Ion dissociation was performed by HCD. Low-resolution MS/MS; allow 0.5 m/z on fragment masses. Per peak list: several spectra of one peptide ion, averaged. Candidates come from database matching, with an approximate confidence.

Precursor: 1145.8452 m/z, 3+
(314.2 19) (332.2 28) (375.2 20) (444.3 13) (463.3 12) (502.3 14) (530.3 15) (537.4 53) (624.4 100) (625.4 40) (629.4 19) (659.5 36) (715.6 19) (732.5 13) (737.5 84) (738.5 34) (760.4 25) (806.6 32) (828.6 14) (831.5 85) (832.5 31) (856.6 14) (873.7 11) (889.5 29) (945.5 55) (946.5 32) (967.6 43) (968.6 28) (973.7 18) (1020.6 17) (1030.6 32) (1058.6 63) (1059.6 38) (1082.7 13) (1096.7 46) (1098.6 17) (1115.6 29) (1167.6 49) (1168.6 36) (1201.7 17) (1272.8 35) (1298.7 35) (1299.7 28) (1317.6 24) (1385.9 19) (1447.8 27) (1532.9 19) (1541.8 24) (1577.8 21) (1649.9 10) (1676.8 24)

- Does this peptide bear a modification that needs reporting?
  Negative.

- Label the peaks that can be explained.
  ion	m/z
y4	537.4
y5	624.4
y6	737.5
y8	967.6
y9	1096.7
y10	1167.6
y11	1298.7
y13	1541.8
b6	732.5
b7	831.5
b8	945.5
b9	1058.6
b10	1115.6
b12	1317.6
b12 2+	659.5
b14	1577.8
b15	1676.8
b3-H2O	332.2
b10-NH3	1098.6
b16-H2O 2+	873.7
a9	1030.6
y5 iso1	625.4
y6 iso1	738.5
b7 iso1	832.5
b8 iso1	946.5
y8 iso1	968.6
b9 iso1	1059.6
y10 iso1	1168.6

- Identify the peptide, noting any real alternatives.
  SDFREPVNIGSDEMVSMNEMAEMVLSFENK
Estimated confidence: 99%

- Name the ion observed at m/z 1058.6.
  The ion observed at m/z 1058.6 is b9. It represents the first 9 residues (SDFREPVNI), charge 1+.

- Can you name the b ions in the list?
  b6, b7, b8, b9, b10, b12, b14 and b15.

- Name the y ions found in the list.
  y4, y5, y6, y8, y9, y10, y11 and y13.

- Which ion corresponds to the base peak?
  Peak at m/z 624.4, assigned y5: the last 5 residues (SFENK), charge 1+.